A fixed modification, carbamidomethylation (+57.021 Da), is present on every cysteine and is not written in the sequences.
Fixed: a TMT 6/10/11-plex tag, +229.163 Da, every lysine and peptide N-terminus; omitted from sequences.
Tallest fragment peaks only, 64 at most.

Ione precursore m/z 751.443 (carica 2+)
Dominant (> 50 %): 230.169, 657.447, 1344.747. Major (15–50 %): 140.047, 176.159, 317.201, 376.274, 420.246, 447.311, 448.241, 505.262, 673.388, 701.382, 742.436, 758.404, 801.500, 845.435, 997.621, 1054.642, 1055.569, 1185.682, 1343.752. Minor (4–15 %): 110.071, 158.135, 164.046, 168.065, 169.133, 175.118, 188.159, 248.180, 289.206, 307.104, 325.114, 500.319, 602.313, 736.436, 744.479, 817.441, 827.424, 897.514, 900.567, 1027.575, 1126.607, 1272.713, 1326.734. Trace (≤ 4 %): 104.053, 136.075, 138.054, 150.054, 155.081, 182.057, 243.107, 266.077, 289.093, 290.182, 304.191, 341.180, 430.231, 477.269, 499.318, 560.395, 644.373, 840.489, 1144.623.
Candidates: {"SMGPVGSPIAK": "99%"}
Chemical formula: C61[13C]8H118N14[15N]2O18S | Intensity explained: 70% | Source protein: phosphoenolpyruvate carboxykinase (GTP) (NEMVEDRAFT_v1g103590, A7S418) | Location: 142-152 | Termini: one end was not made by the enzyme | Order not fixed by the main ion series: none
Labelled peaks: 230.17 intact tag; 657.45 y4+; 317.20 b1+; 801.50 y6+; 376.27 y1+; 447.31 y2+; 845.44 b7+; 505.26 b3+; 448.24 b2+; 1054.64 y9+; 701.38 b5+; 673.39 a5+; 742.44 parent-H2O++; 758.40 b6+; 997.62 y8+; 420.25 a2+; 1055.57 b9+; 1185.68 y10+; 289.21 a1+; 744.48 y5+; 817.44 a7+; 1126.61 b10+; 827.42 b7-H2O+; 1027.58 a9+; 602.31 b4+; 900.57 y7+; 430.23 b2-H2O+; 560.40 y3+; 477.27 a3+; 341.18 internal PVGS; 499.32 y8++; 104.05 immonium M; 155.08 internal GP

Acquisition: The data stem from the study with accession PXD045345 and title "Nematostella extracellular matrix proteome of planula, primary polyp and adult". The sample was prepared from Nematostella vectensis. Sample conditions: material: decellularized mesoglea (extracellular matrix). Digestion: trypsin. Run on Q Exactive.